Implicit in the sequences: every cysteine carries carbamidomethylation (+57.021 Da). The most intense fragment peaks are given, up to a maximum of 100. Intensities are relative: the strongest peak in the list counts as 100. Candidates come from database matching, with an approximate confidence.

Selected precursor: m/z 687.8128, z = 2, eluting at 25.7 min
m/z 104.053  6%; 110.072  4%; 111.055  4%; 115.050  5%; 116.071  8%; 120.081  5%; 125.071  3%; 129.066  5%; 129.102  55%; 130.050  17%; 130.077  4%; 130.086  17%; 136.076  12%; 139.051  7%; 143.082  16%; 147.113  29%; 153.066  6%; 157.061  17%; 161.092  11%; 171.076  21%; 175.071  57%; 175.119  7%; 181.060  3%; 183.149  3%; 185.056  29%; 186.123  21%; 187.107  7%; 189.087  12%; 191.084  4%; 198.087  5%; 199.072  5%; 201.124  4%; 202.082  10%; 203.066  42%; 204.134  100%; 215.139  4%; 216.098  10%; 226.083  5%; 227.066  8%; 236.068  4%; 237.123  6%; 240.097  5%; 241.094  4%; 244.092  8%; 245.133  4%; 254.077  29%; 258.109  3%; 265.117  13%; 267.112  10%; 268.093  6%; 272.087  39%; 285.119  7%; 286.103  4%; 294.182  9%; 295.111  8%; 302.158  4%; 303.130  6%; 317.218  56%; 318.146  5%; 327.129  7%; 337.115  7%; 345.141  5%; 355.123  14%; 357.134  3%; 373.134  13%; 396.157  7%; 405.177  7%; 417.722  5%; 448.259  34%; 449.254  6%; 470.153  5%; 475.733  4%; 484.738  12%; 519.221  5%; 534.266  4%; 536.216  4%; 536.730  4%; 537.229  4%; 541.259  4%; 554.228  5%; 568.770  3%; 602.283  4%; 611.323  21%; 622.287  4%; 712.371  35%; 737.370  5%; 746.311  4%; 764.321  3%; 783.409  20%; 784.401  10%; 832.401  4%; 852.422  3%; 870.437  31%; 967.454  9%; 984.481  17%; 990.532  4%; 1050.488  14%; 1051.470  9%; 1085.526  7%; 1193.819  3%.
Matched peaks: {"y1 +K": 147.113, "y2 +G": 204.134, "y3 +L": 317.218, "y4 +M": 448.259, "y5 +Y": 611.323, "y6 +T": 712.371, "y7 +A": 783.409, "y8 +S": 870.437, "y9 +N": 984.481, "y10 +T": 1085.526, "b2 +DS": 203.066, "y1-18": 129.102, "y1-17": 130.086, "y2-18": 186.123, "y2-17": 187.107, "y8-18": 852.422, "y9-17": 967.454, "y10-18^2": 534.266, "b2-18": 185.056, "b3-18": 272.087, "b4-18": 373.134, "a2": 175.071, "ST-28 internal": 161.092, "ST-18 internal": 171.076, "ST internal": 189.087, "TN-18 internal": 198.087, "NS internal": 202.082, "TN internal": 216.098, "TY-28 internal": 237.123, "ML internal": 245.133, "TY internal": 265.117, "STN-18 internal": 285.119, "YM internal": 295.111, "STN internal": 303.130, "TYM internal": 396.157, "M immonium": 104.053, "Y immonium": 136.076}
Plausible peptides:
1. DSSTNSATYMLGK (secure, 99%)
Precursor mass error: -1.6 ppm
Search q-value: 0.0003
Organism: Salmo salar
Neutral mass: 1373.611 Da

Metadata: The sample was sourced from Salmo salar. Sample details: material: blood serum. Digest: trypsin. Spectra were recorded on Q Exactive using HCD fragmentation.